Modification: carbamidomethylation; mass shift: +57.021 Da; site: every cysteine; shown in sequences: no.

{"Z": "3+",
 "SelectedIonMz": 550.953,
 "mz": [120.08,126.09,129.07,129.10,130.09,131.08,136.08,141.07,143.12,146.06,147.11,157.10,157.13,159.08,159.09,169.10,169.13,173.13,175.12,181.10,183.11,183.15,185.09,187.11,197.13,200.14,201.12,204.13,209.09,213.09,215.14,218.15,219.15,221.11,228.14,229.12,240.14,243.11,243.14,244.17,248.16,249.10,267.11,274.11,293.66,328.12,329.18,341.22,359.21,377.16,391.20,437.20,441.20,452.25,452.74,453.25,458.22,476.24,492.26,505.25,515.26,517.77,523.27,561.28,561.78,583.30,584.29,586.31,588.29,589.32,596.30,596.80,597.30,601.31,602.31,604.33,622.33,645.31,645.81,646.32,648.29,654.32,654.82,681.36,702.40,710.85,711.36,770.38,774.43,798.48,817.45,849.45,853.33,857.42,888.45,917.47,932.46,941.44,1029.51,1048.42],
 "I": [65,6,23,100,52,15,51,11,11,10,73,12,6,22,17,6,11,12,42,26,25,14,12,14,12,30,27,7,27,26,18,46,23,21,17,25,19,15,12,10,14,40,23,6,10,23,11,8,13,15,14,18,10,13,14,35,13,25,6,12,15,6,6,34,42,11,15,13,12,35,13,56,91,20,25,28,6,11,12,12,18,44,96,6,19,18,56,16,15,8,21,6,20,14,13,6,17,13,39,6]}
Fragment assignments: {"129.10": "y(1)-H2O", "130.09": "y(1)-NH3", "147.11": "y(1)", "200.14": "y(2)-H2O", "201.12": "y(2)-NH3", "218.15": "y(2)", "249.10": "b(2)-H2O", "267.11": "b(2)", "328.12": "int PDD", "329.18": "y(3)-H2O", "377.16": "b(3)-H2O", "441.20": "int PDDL", "458.22": "y(4)-H2O", "476.24": "y(4)", "505.25": "b(4)-H2O", "515.26": "y(9)^2", "523.27": "b(4)", "589.32": "y(5)", "604.33": "b(5)-H2O", "622.33": "b(5)", "702.40": "y(6)", "932.46": "y(8)", "1029.51": "y(9)"}
Ranking: {"EHQKVPDDLLEEAK": 0.99}
Elemental formula: C71H115N19O26
Calculated mass: 1649.8261 Da
Share of listed intensity explained: 30%
Bonds covered: 9 of 13
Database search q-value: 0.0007
Source protein: Proteasome subunit alpha type-3 (PAG1, O23715)
Order taken from the database: E1-H2, Q3-K4

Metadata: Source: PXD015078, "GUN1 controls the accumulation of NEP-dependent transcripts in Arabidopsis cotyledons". Sample from Arabidopsis thaliana. Recorded for this sample: strain: Col-0; genotype: wild type; material: seedlings (cotyledons); treatment: lincomycin; time: 6 days after sowing; extract: soluble protein fraction. The digest was prepared with trypsin. Note that the instrument was Q Exactive.